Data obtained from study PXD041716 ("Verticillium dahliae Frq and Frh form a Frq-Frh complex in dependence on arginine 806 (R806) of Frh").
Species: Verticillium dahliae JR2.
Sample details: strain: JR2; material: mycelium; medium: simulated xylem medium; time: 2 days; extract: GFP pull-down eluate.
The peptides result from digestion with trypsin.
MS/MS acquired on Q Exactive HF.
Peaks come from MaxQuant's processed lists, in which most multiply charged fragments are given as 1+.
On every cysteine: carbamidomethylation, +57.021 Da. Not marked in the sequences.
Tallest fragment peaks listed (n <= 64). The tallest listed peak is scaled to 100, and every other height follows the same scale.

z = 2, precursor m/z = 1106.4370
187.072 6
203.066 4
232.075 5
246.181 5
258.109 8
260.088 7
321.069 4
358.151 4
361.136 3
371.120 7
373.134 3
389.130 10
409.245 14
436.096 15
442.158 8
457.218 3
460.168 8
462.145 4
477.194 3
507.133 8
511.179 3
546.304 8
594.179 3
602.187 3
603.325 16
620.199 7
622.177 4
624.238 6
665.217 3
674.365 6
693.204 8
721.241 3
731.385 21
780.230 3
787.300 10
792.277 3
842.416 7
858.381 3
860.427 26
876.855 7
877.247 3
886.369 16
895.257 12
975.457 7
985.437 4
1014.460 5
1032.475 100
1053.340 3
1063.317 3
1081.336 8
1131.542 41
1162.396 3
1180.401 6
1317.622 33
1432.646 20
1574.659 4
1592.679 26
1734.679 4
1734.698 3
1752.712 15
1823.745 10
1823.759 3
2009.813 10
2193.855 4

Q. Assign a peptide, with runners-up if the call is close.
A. SDGEACCDWVGDEGAGHYVK (secure, 99%)

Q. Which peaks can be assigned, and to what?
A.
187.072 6 internal GE
203.066 4 b2
232.075 5 internal AC
246.181 5 y2
258.109 8 internal GEA
260.088 7 b3
321.069 4 internal CC
358.151 4 internal GHY
361.136 3 a4
371.120 7 b4-H2O
373.134 3 internal DGEA
389.130 10 b4
409.245 14 y3
436.096 15 internal CCD
442.158 8 b5-H2O
457.218 3 internal GHYV
460.168 8 b5
462.145 4 internal CDW
477.194 3 ?
507.133 8 internal ACCD
511.179 3 ?
546.304 8 y4
594.179 3 ?
602.187 3 b6-H2O
603.325 16 y5
620.199 7 b6
622.177 4 internal CCDW
624.238 6 ?
665.217 3 ?
674.365 6 y6
693.204 8 ?
721.241 3 ?
731.385 21 y7
780.230 3 b7
787.300 10 ?
792.277 3 ?
842.416 7 y8-H2O
858.381 3 ?
860.427 26 y8
876.855 7 y15^2
877.247 3 b8-H2O
886.369 16 ?
895.257 12 b8
975.457 7 y9
985.437 4 ?
1014.460 5 y10-H2O
1032.475 100 y10
1053.340 3 a9
1063.317 3 b9-H2O
1081.336 8 b9
1131.542 41 y11
1162.396 3 b10-H2O
1180.401 6 b10
1317.622 33 y12
1432.646 20 y13
1574.659 4 y14-H2O
1592.679 26 y14
1734.679 4 ?
1734.698 3 y15-H2O
1752.712 15 y15
1823.745 10 y16
1823.759 3 ?
2009.813 10 y18
2193.855 4 ?

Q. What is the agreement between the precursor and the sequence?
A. Error in ppm: -1.8 (calculated m/z 1106.4389).

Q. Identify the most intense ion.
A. What appears at m/z 1032.475 is y10, namely the last 10 residues (GDEGAGHYVK), charge 1+.

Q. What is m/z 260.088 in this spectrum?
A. At m/z 260.088: b3, corresponding to the first 3 residues (SDG), charge 1+.